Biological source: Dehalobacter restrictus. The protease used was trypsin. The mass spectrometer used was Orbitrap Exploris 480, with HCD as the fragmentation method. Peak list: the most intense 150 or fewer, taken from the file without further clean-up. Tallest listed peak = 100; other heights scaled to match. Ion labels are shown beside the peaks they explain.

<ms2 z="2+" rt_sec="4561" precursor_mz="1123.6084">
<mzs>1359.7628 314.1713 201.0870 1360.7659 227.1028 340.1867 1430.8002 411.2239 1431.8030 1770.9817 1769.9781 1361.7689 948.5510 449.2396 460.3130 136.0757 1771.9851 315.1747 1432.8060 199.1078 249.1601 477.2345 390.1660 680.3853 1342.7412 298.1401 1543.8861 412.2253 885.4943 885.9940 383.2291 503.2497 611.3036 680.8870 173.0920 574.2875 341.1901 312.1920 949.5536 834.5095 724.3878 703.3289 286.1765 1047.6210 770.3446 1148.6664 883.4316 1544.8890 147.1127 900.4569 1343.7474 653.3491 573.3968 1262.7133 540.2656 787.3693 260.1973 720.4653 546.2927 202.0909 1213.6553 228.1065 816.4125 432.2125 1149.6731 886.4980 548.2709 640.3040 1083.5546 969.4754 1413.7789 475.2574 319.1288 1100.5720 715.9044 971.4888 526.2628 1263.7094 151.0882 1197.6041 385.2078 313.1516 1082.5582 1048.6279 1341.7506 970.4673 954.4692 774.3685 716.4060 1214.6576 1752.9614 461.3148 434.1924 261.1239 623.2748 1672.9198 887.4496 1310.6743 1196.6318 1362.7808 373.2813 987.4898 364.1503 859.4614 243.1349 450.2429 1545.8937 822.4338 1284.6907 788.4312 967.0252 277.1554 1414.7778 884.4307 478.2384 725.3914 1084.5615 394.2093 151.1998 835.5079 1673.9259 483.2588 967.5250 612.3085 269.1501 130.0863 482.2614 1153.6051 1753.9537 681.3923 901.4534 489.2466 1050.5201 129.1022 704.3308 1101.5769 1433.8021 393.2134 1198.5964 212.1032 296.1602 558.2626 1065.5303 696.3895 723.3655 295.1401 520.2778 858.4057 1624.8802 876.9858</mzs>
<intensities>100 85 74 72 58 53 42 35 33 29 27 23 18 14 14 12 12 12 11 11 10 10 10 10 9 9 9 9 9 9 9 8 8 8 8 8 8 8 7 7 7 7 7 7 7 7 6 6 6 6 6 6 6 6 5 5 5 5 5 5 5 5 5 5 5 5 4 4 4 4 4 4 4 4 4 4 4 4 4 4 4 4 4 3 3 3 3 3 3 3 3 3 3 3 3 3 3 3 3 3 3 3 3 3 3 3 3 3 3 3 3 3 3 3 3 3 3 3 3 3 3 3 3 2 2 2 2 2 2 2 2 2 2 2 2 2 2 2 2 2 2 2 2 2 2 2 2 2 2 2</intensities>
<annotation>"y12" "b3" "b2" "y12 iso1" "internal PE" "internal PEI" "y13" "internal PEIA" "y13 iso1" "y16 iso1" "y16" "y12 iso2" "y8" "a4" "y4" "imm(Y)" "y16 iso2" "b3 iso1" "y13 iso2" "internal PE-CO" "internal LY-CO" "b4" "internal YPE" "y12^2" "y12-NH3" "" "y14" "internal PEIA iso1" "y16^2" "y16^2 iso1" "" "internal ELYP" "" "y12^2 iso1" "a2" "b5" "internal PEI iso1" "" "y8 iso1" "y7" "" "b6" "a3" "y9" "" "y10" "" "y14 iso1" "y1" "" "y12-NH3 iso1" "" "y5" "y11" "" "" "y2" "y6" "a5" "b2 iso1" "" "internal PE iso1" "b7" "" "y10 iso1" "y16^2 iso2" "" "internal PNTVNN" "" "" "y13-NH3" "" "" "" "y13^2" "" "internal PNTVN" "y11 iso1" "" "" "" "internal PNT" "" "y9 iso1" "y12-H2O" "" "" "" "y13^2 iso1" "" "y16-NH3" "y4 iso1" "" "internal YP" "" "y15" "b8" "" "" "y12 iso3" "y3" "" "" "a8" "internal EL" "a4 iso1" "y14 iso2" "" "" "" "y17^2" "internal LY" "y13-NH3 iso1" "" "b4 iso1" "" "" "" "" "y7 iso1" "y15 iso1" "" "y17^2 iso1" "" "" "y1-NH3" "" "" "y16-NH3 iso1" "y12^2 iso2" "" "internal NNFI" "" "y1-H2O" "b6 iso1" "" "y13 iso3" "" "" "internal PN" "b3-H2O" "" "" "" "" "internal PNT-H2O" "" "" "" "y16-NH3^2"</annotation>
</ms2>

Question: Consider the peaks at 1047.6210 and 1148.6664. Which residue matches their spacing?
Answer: The gap is 101.0454, which matches threonine (T), residue mass 101.0477.

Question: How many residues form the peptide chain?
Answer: Number of residues: 20.

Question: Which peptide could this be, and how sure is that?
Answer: AELYPEIAPNTVNNFISLIK - near certain

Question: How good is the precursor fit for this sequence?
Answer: By calculation the m/z is 1123.6070, which means an error of +1.3 ppm.

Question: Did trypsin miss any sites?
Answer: Zero.